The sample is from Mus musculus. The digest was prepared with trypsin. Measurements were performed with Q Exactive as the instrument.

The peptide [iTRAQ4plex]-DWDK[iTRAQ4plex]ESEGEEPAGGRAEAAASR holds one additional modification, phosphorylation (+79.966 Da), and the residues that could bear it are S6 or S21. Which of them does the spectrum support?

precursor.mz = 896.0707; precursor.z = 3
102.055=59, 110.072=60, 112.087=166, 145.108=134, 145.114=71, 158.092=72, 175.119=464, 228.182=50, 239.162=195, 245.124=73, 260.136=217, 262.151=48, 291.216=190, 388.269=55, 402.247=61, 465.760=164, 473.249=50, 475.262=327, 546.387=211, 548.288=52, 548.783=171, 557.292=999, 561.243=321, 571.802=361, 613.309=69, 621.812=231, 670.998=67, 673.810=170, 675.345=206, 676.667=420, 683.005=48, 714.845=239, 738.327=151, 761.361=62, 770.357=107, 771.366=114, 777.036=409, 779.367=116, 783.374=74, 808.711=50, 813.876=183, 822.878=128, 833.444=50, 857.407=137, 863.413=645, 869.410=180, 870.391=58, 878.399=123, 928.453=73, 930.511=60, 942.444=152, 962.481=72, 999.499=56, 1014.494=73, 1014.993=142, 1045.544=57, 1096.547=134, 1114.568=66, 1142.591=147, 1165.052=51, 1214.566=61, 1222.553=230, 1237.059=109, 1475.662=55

The modified site is S6, giving [iTRAQ4plex]-DWDK[iTRAQ4plex]ES[Phospho]EGEEPAGGRAEAAASR. What is seen for y5 at 475.262, y12²⁺ at 557.292 and y15²⁺ at 714.845 fits S6 and does not fit S21.

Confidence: very strong, 99%
Annotation: y12²⁺ at 557.292; precursor-H3PO4³⁺ at 863.413; y1 at 175.119; y5 at 475.262; b3 at 561.243; y15²⁺ at 714.845; y13²⁺ at 621.812; b1 at 260.136; y7 at 675.345; y17-H3PO4²⁺ at 813.876; y12-NH3²⁺ at 548.783; b9-H3PO4²⁺ at 673.810; imm. R-NH3 at 112.087; b10-H3PO4²⁺ at 738.327; y19-H3PO4²⁺ M+1 at 1014.993; tag ion at 145.108; y12-NH3 at 1096.547; y18-H3PO4²⁺ at 878.399; y16²⁺ at 779.367; y16-H2O²⁺ at 770.357; y10-NH3 at 928.453; y2-NH3 at 245.124; y19-H3PO4²⁺ at 1014.494; b5 at 962.481; y1-NH3 at 158.092; int K[iTRAQ4plex]E at 402.247; imm. E at 102.055; y11-NH3 at 999.499; b10-H3PO4 at 1475.662; y12-H2O²⁺ at 548.288; y21-H3PO4²⁺ at 1165.052; y10²⁺ at 473.249; b4 at 833.444; y2 at 262.151